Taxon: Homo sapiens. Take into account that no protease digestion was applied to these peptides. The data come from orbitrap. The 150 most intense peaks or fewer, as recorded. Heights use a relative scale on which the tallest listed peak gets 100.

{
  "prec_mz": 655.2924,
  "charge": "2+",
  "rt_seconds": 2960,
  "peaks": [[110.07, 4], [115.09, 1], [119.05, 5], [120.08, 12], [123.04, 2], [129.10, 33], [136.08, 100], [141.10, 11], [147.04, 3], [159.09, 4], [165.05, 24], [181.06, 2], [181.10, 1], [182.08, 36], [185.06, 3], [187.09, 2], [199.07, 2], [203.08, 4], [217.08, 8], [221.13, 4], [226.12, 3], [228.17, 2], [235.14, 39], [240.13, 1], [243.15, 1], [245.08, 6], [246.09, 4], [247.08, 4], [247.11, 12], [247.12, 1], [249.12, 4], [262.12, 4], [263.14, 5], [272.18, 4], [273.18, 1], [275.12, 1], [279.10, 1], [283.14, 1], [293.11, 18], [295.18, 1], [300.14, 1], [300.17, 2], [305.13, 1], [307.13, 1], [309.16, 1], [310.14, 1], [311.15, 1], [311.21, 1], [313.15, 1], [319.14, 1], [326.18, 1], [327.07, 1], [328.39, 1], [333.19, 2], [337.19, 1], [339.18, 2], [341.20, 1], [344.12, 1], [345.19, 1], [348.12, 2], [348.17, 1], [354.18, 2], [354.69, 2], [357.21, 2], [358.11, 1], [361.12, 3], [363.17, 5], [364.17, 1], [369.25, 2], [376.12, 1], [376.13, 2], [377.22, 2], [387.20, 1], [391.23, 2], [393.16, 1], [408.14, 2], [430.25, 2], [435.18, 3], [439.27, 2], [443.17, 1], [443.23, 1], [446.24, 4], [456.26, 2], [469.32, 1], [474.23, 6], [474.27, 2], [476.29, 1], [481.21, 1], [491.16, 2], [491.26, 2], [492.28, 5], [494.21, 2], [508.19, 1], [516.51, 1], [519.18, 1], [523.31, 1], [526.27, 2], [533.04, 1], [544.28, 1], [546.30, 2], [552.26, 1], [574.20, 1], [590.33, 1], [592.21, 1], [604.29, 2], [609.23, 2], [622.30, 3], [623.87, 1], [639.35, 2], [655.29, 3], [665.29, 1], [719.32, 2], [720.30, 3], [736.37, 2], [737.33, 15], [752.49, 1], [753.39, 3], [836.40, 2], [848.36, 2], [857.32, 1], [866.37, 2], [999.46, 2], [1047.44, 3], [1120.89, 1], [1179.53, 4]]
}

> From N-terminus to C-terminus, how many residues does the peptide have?
10 residues.

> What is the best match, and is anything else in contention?
YVKTFNMDEY, 99%

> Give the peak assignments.
immonium F at 120.08 | immonium Y at 136.08 | y1 at 182.08 | internal DE-CO at 217.08 | internal TF-CO at 221.13 | internal VK at 228.17 | a2 at 235.14 | internal DE at 245.08 | internal NM at 246.09 | internal MD at 247.08 | internal TF at 249.12 | internal FN at 262.12 | b2 at 263.14 | y2-H2O at 293.11 | internal MDE-H2O at 358.11 | internal NMD at 361.12 | internal TFN at 363.17 | internal TFN isotope at 364.17 | internal MDE at 376.12 | internal KTF at 377.22 | b3 at 391.23 | internal FNM at 393.16 | y3-H2O at 408.14 | b4-H2O at 474.27 | internal VKTF at 476.29 | internal KTFN at 491.26 | b4 at 492.28 | internal TFNM at 494.21 | internal FNMD at 508.19 | b5 at 639.35 | precursor^2 at 655.29 | b6-NH3 at 736.37 | b6 at 753.39 | b8 at 999.46 | y8 at 1047.44